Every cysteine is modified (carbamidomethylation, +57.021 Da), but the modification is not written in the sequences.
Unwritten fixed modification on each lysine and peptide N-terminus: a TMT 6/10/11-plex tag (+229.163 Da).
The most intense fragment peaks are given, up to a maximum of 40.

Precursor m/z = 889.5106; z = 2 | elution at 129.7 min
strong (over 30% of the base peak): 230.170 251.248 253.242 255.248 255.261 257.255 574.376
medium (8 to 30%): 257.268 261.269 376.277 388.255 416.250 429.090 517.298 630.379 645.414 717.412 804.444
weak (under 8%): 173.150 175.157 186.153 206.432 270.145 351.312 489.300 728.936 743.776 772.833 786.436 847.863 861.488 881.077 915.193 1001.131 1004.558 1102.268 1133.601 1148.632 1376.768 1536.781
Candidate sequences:
  WTISSLSEAPTK - confident
Elemental formula: C75[13C]8H134N16[15N]2O24
Calculated mass: 1777.0027 Da
Matched intensity: 43%
Backbone bonds with an ion: 10 of 11
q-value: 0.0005
Species: Cyprinodon variegatus
Measured neutral mass: 1777.007 Da
Residues the ladder does not order: P10-T11
Marked peaks:
m/z 230.170: cleaved tag
m/z 270.145: int(APT)
m/z 376.277: y(1)
m/z 388.255: a(1)
m/z 416.250: b(1)
m/z 489.300: a(2)
m/z 517.298: b(2)
m/z 574.376: y(3)
m/z 630.379: b(3)
m/z 645.414: y(4)
m/z 717.412: b(4)
m/z 786.436: b(5)-H2O
m/z 804.444: b(5)
m/z 861.488: y(6)
m/z 1004.558: b(7)
m/z 1133.601: b(8)
m/z 1148.632: y(9)

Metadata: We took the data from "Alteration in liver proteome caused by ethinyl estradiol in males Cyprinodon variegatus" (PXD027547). The specimen is from Cyprinodon variegatus. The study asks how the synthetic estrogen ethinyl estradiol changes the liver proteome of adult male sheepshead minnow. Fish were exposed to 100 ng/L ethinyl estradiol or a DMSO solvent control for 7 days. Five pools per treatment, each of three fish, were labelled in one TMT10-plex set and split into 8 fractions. Conditions of this sample: run type: fraction series; material: liver; sex: male; TMT mix: 5 ethinyl estradiol 100 ng/L pools and 5 solvent control (DMSO) pools; time: 7 days exposure. Proteolysis: trypsin. Acquisition was done on LTQ Orbitrap Elite.